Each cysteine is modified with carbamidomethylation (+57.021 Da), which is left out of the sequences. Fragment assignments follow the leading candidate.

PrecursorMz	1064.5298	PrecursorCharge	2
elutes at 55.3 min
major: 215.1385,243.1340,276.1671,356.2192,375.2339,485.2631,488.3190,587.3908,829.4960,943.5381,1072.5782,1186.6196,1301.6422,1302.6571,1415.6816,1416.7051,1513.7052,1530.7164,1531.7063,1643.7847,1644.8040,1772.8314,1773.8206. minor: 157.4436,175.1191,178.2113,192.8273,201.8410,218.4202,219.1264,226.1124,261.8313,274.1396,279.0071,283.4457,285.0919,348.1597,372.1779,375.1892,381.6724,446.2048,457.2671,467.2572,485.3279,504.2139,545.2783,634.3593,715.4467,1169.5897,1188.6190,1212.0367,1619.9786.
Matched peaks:
y1: 175.12
a2: 215.14
b2: 243.13
y2: 276.17
b3: 356.22
int. EIE: 372.18
y3: 375.23
a4: 457.27
b4-18: 467.26
b4: 485.26
y4: 488.32
y5: 587.39
y6: 715.45
y7: 829.50
y8: 943.54
y9: 1072.58
y10-17: 1169.59
y10: 1186.62
y11: 1301.64
y12: 1415.68
y13-17: 1513.71
y13: 1530.72
y14: 1643.78
y15: 1772.83
y15 iso1: 1773.82
Best candidate: IEIEIDNDNENNQVLVTR (99%)
Chemical formula: C88H146N26O35
Error: +0.3 ppm
Explained intensity: 69%
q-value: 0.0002
Protein match: Probable electron transfer flavoprotein subunit beta (CAALFM_CR09510CA, A0A1D8PTZ6)
Neutral mass: 2127.045 Da
Residues whose order the peaks leave open: I1-E2

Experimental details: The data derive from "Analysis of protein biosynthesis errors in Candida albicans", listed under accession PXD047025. Taxon: Candida albicans. Sample conditions: strain: T0; genotype: wild type; material: cells; medium: YPD; time: exponential phase (OD 1.0-1.5). Proteins were proteolysed with trypsin. Recorded on Q Exactive.